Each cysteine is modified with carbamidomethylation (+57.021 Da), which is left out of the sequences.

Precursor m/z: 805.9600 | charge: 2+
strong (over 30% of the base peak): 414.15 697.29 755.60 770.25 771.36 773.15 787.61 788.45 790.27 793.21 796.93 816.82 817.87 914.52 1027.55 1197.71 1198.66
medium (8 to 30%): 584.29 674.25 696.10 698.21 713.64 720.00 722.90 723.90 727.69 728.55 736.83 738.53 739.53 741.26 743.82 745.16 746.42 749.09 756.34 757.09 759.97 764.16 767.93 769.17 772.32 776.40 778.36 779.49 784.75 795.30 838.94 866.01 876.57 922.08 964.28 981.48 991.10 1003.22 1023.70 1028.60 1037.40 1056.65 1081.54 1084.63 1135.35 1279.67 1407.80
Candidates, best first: {"FALPTPTSVLGLPIGQ": 0.99}
Modifications: none | Chemical formula: C76H123N17O21 | Error: -1.5 ppm | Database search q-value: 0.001 | Specificity: one end was not made by the enzyme | Order not shown by the fragments: F1-L3, P4-T5, P6-V9, P13-I14, G15-Q16
What each peak is: 414.15 [y4], 584.29 [y6], 697.29 [y7], 779.49 [y8-NH3], 796.93 [p-H2O^2], 914.52 [b9], 1027.55 [b10], 1028.60 [b10 M+1], 1081.54 [y11], 1084.63 [b11], 1197.71 [b12], 1198.66 [b12 M+1], 1279.67 [y13], 1407.80 [b14]

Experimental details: Digestion protease: trypsin. The fragmentation method was CID. Fragment m/z values are accurate only to about 0.5.